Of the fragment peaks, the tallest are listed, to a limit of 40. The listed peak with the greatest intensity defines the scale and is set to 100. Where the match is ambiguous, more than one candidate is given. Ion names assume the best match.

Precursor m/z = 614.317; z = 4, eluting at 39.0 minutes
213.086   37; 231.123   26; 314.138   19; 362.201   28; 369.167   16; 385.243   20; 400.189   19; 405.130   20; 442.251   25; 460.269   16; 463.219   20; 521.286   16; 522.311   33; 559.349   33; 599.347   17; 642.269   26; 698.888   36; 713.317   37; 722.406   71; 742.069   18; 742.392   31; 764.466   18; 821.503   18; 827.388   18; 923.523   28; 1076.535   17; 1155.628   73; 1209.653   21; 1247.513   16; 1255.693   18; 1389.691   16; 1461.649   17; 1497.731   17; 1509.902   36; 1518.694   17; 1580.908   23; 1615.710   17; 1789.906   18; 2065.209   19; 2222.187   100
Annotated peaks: 460.269 is y4; 559.349 is y5; 722.406 is y6; 821.503 is y7; 1255.693 is y11; 213.086 is b2; 1461.649 is b12; 442.251 is y4-H2O; 1615.710 is b14-H2O; 362.201 is int. VYV; 463.219 is int. YVEA
Hits:
1. DPQSSWDRVKDFATVYVEAIK [very likely]
Mods: none
Molecular formula: C111H168N28O35
Calculated mass: 2453.2227 Da
Bonds covered: 7 of 20
From protein: Apolipoprotein A-I (APOA1, P15497)
Organism: Bos taurus
Precursor neutral mass: 2453.239 Da

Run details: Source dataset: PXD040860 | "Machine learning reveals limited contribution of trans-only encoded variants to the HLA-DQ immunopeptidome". The sample was taken from Homo sapiens. Experimental condition: run type: fraction series; strain: IHW09023; material: HLA-homozygous B lymphoblastoid cells; medium: RPMI with 15% fetal bovine serum and sodium pyruvate; extract: HLA-DQ-bound peptides (SPVL3 antibody affinity eluate); fraction: RP-HPLC fraction 26. Digestion protocol: none (no protease). Data were collected on TripleTOF 5600.